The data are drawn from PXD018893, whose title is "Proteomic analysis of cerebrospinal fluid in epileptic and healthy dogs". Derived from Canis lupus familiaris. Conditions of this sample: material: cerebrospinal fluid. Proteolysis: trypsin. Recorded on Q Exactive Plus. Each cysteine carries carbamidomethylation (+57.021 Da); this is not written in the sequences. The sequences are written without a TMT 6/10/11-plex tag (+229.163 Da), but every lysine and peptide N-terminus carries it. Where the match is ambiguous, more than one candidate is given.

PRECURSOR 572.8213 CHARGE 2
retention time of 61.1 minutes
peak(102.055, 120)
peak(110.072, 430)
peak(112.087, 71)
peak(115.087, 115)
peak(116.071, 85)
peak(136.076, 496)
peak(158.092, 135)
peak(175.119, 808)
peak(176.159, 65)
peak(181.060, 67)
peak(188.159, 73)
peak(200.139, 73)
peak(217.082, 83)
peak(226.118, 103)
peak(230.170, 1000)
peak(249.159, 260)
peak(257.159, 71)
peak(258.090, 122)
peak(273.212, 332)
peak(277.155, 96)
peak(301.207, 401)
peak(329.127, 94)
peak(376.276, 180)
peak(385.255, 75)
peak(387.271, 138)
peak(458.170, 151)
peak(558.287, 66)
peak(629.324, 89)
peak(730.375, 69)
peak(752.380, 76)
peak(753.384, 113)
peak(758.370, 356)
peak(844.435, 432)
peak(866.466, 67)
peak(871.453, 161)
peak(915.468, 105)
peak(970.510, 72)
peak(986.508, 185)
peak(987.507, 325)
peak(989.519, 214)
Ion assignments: y1 (175.119); y3 (387.271); y7 (844.435); b1 (301.207); b3 (558.287); b4 (629.324); b5 (758.370); b6 (871.453); y1-NH3 (158.092); y2-NH3 (257.159); a1 (273.212); a5 (730.375); int PCA (329.127); int PCAE (458.170); imm E (102.055); imm R-NH3 (112.087); whole tag (230.170)
Ranked matches: {"APCAELVR": "confident, 99%"}
Calculated monoisotopic mass: 1143.6273 Da
Matched intensity: 56%
Bond coverage: 6 of 7
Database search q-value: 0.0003